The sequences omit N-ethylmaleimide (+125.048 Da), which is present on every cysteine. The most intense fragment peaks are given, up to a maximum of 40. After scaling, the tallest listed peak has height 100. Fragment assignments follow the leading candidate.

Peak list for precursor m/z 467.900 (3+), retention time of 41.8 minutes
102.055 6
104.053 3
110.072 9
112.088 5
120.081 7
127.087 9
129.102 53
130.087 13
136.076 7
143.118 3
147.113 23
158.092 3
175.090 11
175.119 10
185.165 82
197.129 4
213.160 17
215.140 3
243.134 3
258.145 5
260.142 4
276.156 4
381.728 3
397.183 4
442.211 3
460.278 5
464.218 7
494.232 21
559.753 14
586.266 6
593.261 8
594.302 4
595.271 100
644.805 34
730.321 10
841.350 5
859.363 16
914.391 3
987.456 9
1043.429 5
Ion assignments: y1 +K = 147.113 | y2 +E = 276.156 | y4 +GM = 464.218 | y5 +E = 593.261 | y6 +H = 730.321 | y7 +E = 859.363 | y8 +K = 987.456 | y8^2 = 494.232 | y9^2 +M = 559.753 | y10^2 +A = 595.271 | y10^3 = 397.183 | y11^2 +V = 644.805 | b2 +LV = 213.160 | y1-H2O = 129.102 | y1-NH3 = 130.087 | y2-H2O = 258.145 | y7-H2O = 841.350 | y10-H2O^2 = 586.266 | a2 = 185.165 | MK internal = 260.142 | Imm-E = 102.055 | Imm-M = 104.053 | Imm-H = 110.072
Call: LVAMKEHEGMEK
Posterior probability: 0.99
Alternatives: none in contention
Backbone bonds with an ion: 10 of 11; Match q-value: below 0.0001; Organism: Drosophila melanogaster; Residues whose order the peaks leave open: G9-M10

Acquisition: The specimen is from Drosophila melanogaster. The sample: strain: S2R+; material: cells; genotype: control knockdown (lacZ dsRNA). Digestion protease: trypsin. Instrument = Q Exactive Plus; fragmentation = HCD.